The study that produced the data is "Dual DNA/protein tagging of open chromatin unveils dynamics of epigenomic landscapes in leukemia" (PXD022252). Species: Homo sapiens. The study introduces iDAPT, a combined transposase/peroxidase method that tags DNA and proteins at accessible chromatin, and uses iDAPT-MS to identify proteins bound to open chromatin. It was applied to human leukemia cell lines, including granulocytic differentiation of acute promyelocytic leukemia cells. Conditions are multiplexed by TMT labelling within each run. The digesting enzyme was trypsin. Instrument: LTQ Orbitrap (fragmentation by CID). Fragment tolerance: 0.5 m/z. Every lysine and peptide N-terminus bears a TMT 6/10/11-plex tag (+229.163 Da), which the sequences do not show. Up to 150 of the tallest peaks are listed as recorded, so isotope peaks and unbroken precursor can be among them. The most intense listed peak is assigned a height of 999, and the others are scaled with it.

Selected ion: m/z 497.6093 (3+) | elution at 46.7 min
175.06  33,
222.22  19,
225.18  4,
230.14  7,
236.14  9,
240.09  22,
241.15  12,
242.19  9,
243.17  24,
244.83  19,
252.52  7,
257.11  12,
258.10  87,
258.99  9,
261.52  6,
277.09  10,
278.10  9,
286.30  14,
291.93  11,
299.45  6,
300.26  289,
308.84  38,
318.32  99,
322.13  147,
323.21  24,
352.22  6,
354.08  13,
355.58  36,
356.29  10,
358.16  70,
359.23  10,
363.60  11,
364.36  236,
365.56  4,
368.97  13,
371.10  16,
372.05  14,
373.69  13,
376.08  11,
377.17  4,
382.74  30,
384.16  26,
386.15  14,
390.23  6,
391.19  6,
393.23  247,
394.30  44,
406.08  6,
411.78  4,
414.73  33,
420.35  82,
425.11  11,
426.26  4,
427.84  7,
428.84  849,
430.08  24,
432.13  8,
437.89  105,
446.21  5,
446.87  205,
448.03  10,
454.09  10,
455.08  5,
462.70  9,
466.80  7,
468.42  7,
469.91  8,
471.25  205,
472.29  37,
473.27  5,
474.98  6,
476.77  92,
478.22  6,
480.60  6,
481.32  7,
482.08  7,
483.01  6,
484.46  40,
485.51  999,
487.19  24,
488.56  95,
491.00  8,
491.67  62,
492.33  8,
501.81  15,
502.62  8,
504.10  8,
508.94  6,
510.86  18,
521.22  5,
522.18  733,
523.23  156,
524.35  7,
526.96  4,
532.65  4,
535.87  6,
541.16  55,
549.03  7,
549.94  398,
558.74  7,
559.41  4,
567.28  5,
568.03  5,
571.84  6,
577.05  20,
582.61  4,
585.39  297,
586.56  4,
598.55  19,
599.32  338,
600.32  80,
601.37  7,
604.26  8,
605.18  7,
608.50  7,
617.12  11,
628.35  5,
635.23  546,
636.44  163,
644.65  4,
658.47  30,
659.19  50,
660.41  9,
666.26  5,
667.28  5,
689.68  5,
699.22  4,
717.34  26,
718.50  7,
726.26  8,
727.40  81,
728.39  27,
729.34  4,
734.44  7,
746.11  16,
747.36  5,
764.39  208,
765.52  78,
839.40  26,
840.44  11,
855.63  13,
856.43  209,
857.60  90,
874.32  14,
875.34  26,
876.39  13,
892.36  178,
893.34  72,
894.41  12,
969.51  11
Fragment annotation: 175.06 y1 +R, 322.13 y2 +F, 393.23 y3 +A, 522.18 y4 +E, 635.23 y5 +L, 318.32 y5^2, 764.39 y6 +E, 382.74 y6^2, 892.36 y7 +Q, 446.87 y7^2, 358.16 b1 +Q, 471.25 b2 +L, 599.32 b3 +Q, 300.26 b3^2, 727.40 b4 +Q, 364.36 b4^2, 856.43 b5 +E, 428.84 b5^2, 485.51 b6^2 +L, 549.94 b7^2 +E, 585.39 b8^2 +A, 875.34 y7-NH3, 437.89 y7-H2O^2, 839.40 b5-NH3, 476.77 b6-H2O^2 or b6-NH3^2, 359.23 b1 M+1, 394.30 y3 M+1, 472.29 b2 M+1, 523.23 y4 M+1, 600.32 b3 M+1, 728.39 b4 M+1, 765.52 y6 M+1, 840.44 b5-NH3 M+1, 857.60 b5 M+1, 876.39 y7-NH3 M+1, 893.34 y7 M+1
Potential peptides: {"QLQQELEAFR": "near certain, 99%"}
Mods: only the fixed ones
Chemical formula: C63[13C]4H108N17[15N]O20
Theoretical neutral mass: 1489.8092 Da
Precursor error: -2.1 ppm
Intensity explained: 81%
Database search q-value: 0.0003
Source protein: Tyrosine-protein phosphatase non-receptor type 23 (PTPN23, Q9H3S7)
Organism: Homo sapiens
Precursor neutral mass: 1489.806 Da
Order taken from the database: none